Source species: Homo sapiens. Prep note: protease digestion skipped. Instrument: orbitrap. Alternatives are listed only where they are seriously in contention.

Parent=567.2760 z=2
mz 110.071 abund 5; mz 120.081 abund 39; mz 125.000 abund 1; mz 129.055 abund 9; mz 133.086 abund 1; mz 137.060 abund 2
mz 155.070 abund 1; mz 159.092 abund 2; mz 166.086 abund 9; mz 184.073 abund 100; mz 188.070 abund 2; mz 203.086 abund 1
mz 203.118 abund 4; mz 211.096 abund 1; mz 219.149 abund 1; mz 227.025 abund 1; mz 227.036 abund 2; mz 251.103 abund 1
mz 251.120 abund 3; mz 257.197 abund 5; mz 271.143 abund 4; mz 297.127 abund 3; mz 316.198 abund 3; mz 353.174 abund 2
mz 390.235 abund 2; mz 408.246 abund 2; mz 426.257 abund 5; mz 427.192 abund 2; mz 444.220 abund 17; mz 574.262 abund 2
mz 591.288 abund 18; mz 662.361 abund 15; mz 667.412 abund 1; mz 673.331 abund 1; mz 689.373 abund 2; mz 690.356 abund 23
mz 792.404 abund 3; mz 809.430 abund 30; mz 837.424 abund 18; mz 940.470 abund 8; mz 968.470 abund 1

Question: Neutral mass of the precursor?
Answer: Neutral mass: 1132.537 Da; formula: (m/z − 1.00728) × 2.

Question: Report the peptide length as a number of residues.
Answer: It has 9 residues.

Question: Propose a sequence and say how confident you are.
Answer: RTADFVFMF (very strong)

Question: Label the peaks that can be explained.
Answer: 166.086 [y1], 297.127 [y2], 444.220 [b4], 591.288 [b5], 690.356 [b6], 837.424 [b7], 968.470 [b8], 427.192 [b4-NH3], 574.262 [b5-NH3], 673.331 [b6-NH3], 662.361 [a6], 809.430 [a7], 940.470 [a8], 120.081 [F immonium]

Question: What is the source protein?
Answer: Derlin-3 (DERL3, Q96Q80), residues 93 to 101; number of other genes with the same peptide: 1.

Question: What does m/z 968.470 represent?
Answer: The identity of the m/z 968.470 peak is b8: the first 8 residues (RTADFVFM), charge 1+.

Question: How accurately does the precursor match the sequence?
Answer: Expected m/z 567.2761; deviation -0.1 ppm.